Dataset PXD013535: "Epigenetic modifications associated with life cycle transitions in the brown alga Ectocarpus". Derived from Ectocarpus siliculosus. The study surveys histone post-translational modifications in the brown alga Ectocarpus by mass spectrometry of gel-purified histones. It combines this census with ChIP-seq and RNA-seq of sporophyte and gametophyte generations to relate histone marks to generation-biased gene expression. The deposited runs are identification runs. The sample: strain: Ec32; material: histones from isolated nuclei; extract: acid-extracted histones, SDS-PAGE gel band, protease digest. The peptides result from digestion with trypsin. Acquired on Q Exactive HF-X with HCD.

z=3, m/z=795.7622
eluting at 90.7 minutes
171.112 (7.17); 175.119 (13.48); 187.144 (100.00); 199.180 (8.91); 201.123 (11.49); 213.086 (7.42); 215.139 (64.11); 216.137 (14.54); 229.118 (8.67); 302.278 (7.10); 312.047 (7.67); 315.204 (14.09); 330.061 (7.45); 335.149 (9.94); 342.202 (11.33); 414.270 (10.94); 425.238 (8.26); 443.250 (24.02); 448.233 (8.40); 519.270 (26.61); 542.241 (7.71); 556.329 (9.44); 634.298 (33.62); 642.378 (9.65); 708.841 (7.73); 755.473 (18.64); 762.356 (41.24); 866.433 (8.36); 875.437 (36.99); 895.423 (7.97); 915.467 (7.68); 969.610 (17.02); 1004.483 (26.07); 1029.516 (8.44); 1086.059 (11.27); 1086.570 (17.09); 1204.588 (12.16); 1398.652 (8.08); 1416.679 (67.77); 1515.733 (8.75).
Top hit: TIIDIVSKVPDSLELQDALC[Carbamidomethyl]R (0.99)
Mods: carbamidomethylation on C20; Matched intensity: 87%; Source protein: PCI domain-containing protein (Esi_0244_0005, D7FT21); Position in protein: 116-136; Species: Ectocarpus siliculosus; Neutral mass: 2384.265 Da
Fragment matches:
  175.12 y1
  187.14 a2
  201.12 internal-SL
  213.09 internal-PD
  215.14 b2
  229.12 internal-ID
  315.20 internal-VSK
  335.15 y2
  342.20 internal-IID
  414.27 internal-VSKV
  425.24 b4-H2O
  443.25 b4
  448.23 y3
  519.27 y4
  542.24 internal-PDSLE
  556.33 b5
  634.30 y5
  708.84 y12^2
  762.36 y6
  875.44 y7
  915.47 y16^2
  969.61 b9
  1004.48 y8
  1029.52 y18^2
  1086.06 y19^2
  1086.57 y19^2 13C
  1204.59 y10
  1398.65 y12-H2O
  1416.68 y12
  1515.73 y13